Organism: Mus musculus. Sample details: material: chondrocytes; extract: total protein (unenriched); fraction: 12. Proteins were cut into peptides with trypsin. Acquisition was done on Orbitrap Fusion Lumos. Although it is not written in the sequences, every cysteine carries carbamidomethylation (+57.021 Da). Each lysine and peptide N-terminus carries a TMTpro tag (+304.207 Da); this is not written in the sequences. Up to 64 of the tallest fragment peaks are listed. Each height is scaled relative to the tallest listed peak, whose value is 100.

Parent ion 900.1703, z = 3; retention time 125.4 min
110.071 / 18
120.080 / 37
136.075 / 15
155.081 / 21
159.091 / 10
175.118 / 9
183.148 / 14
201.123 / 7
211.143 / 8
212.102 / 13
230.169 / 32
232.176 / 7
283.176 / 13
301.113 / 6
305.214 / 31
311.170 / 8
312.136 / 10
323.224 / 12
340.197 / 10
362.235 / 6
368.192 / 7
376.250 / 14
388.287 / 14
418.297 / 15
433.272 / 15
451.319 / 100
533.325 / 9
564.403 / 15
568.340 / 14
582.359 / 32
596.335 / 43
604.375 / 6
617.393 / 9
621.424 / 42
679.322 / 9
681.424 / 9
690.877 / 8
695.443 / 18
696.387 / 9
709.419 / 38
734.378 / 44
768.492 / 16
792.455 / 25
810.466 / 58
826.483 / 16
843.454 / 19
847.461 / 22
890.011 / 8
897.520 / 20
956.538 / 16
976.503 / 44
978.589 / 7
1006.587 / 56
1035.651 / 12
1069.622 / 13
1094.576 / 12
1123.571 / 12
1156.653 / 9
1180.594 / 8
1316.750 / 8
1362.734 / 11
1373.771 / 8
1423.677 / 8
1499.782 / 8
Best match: AGYITPVPGGVGPMTVAMLMK
Confidence in the match: 99%
Modified residues: only the fixed ones
Monoisotopic mass: 2697.4917 Da
Share of listed intensity explained: 50%
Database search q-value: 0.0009
Neutral mass: 2697.489 Da
Order not fixed by the main ion series: P6-V7, P8-V11, P13-V16
Peak annotations: 136.075 (Imm-Y); 155.081 (int(PG)); 201.123 (int(TV)); 212.102 (int(PGG)); 305.214 (whole tag); 311.170 (int(VPGG)); 368.192 (int(PGGVG)); 376.250 (b1); 433.272 (b2); 451.319 (y1); 568.340 (a3); 582.359 (y2); 596.335 (b3); 681.424 (a4); 695.443 (y3); 709.419 (b4); 792.455 (b5-H2O); 810.466 (b5); 826.483 (y4); 897.520 (y5); 978.589 (a7); 1006.587 (b7); 1316.750 (b11); 1373.771 (b12)